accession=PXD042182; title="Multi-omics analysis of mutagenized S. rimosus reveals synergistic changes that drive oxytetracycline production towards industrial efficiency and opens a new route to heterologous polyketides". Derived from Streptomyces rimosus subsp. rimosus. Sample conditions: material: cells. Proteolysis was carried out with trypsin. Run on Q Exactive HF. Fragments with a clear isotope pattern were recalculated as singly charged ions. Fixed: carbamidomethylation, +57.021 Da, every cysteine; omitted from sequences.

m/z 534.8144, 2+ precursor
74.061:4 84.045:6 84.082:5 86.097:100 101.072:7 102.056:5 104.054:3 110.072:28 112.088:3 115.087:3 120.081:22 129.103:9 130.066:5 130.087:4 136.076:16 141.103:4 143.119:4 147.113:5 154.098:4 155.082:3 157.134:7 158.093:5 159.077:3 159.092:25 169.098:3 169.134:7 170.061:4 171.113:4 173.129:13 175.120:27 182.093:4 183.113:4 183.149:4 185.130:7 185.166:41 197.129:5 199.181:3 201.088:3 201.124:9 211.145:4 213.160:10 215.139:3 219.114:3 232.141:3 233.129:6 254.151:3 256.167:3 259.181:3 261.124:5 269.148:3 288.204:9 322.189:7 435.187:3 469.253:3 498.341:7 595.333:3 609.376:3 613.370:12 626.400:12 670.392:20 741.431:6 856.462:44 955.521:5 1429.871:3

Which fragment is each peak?
y1 +R 175.120
y2 +I 288.204
y5 +PVE 613.370
y6 +G 670.392
b2 +VL 213.160
y1-NH3 158.093
a2 185.166
GP internal 155.082
PV-CO internal 169.134
PV internal 197.129
GPV internal 254.151
immonium E-H2O 84.045
immonium L/I 86.097
immonium E 102.056
immonium R-NH3 112.088
immonium W 159.092

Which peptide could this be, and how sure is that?
VLWGPVEIR (99%)

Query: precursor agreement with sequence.
Compared with the calculated m/z (534.8137), the error amounts to +1.4 ppm.

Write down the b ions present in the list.
b2.

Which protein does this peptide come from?
27 kDa antigen Cfp30B (SRIMR7_22840, A0ABY3Z4I1), residues 102 to 110.